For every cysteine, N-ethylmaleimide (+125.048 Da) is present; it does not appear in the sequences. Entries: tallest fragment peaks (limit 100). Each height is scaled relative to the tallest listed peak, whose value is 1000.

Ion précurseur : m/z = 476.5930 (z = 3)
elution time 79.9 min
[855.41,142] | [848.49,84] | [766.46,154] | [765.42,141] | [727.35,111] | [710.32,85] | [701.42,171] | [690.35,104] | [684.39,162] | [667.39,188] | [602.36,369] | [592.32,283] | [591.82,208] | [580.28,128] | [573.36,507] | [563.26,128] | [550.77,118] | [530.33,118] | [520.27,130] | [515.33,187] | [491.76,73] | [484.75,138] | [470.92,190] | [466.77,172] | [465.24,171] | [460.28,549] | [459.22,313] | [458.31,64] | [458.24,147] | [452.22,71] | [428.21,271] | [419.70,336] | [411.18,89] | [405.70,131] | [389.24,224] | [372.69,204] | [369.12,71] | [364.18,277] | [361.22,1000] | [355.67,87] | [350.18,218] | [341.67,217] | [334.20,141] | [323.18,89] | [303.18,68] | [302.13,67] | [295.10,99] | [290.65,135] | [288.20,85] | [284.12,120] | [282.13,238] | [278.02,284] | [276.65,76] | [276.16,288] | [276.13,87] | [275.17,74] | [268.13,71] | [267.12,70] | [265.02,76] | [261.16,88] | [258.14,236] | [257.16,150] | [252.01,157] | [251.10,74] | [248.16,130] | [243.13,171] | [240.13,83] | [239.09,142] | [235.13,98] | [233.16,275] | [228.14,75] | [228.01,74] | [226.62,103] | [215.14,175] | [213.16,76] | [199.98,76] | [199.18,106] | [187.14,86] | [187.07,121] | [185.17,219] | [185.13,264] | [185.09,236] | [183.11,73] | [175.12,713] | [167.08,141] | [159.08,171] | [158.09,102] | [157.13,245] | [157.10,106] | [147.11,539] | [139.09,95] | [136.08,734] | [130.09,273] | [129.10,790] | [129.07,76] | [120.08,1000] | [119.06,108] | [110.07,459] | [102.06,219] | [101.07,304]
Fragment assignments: y(1) (147.11), y(2) (276.16), y(3) (389.24), y(4) (460.28), y(5) (573.36), y(6) (701.42), y(7) (848.49), b(3) (323.18), b(4) (452.22), b(4)²⁺ (226.62), b(5) (580.28), b(5)²⁺ (290.65), b(6) (727.35), b(6)²⁺ (364.18), b(7) (855.41), b(7)²⁺ (428.21), b(8)²⁺ (484.75), b(9)²⁺ (520.27), y(1)-H2O (129.10), y(1)-NH3 (130.09), y(2)-H2O (258.14), y(6)-NH3 (684.39), b(5)-NH3 (563.26), b(5)-NH3²⁺ (282.13), b(6)-NH3 (710.32), b(6)-NH3²⁺ (355.67), b(7)-NH3²⁺ (419.70), precursor-NH3³⁺ (470.92), imm(Q) (101.07), imm(E) (102.06), imm(H) (110.07), imm(F) (120.08)
Putative peptide: KGHEQFQIAIEK, 99%
Calculated monoisotopic mass: 1426.7569 Da | Precursor mass error: +0.2 ppm | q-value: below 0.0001 | Neutral mass: 1426.757 Da | Stretches of unproven order: K1-H3

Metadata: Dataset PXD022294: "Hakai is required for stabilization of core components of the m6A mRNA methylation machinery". Taxonomy: Drosophila melanogaster. Conditions of this sample: strain: S2R+; material: cells; genotype: control knockdown (lacZ dsRNA). Peptides were generated by digestion with trypsin. Run on Q Exactive Plus, fragmented with HCD.